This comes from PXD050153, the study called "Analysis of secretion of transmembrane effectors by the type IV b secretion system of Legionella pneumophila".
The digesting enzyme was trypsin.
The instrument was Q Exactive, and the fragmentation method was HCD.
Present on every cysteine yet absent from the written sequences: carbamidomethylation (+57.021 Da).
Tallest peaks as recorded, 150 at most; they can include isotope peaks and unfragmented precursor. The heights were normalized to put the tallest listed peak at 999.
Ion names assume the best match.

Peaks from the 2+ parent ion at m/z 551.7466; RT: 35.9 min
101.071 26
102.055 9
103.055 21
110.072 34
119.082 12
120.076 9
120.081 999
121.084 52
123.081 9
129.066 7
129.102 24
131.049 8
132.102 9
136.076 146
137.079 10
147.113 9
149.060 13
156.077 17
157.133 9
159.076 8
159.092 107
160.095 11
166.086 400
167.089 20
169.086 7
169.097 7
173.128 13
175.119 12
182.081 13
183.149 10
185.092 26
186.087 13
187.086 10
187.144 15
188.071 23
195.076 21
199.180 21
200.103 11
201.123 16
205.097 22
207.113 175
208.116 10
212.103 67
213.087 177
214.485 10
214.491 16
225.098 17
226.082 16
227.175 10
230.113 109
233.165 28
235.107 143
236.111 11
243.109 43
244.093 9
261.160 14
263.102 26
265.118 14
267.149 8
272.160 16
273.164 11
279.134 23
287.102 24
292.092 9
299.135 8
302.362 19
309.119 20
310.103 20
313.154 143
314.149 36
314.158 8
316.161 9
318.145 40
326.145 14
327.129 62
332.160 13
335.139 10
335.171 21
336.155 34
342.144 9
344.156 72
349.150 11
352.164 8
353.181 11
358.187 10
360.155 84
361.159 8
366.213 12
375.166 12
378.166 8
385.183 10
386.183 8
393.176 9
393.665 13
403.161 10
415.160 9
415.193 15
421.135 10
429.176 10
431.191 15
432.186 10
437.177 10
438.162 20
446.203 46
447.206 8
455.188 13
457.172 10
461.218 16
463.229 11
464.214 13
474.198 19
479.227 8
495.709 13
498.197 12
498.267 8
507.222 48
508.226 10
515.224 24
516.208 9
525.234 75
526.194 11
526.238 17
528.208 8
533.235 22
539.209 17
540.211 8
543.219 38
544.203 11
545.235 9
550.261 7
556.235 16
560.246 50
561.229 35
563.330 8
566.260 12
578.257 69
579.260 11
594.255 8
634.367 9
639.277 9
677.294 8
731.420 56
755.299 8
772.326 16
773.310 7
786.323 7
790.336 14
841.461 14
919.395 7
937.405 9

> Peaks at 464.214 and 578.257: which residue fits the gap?
For a gap of 114.043, the match is asparagine (N), with residue mass 114.043.

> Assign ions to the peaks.
| m/z | ion |
|---|---|
| 120.081 | F immonium |
| 166.086 | y1+ |
| 213.087 | internal PD |
| 207.113 | a2+ |
| 136.076 | Y immonium |
| 313.154 | y2+ |
| 235.107 | b2+ |
| 230.113 | internal TQ |
| 360.155 | internal PDF |
| 525.234 | y4+ |
| 344.156 | internal TQN |
| 578.257 | b5+ |
| 212.103 | internal NP |
| 327.129 | internal NPD |
| 121.084 | F immonium iso1 |
| 560.246 | b5-H2O+ |
| 507.222 | y4-H2O+ |
| 446.203 | b4-H2O+ |
| 243.109 | internal QN |
| 318.145 | b3-H2O+ |
| 561.229 | b5-NH3+ |
| 336.155 | b3+ |
| 185.092 | internal PD-CO |
| 101.071 | Q immonium |
| 263.102 | internal DF |
| 167.089 | y1+ iso1 |
| 474.198 | internal NPDF |
| 526.238 | y4+ iso1 |
| 772.326 | b7-H2O+ |
| 265.118 | internal YT |
| 326.145 | internal TQN-H2O |
| 790.336 | b7+ |
| 464.214 | b4+ |
| 455.188 | internal QNPD |
| 375.166 | internal YTQ-H2O |
| 236.111 | b2+ iso1 |
| 579.260 | b5+ iso1 |
| 137.079 | Y immonium iso1 |
| 508.226 | y4-H2O+ iso1 |
| 208.116 | a2+ iso1 |
| 937.405 | b8+ |
| 393.176 | internal YTQ |
| 639.277 | y5+ |
| 361.159 | internal PDF iso1 |
| 314.158 | y2+ iso1 |
| 447.206 | b4-H2O+ iso1 |
| 919.395 | b8-H2O+ |
| 550.261 | a5+ |
| 773.310 | b7-NH3+ |

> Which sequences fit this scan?
- AYTQNPDFF	0.99

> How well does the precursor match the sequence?
Calculated m/z: 551.7456; error: +1.7 ppm.

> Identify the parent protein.
Protein HflC (hflC, A0A2S6FBK2), residues 252 to 260.

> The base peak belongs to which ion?
m/z 120.081 corresponds to F immonium, i.e. the immonium ion of phenylalanine.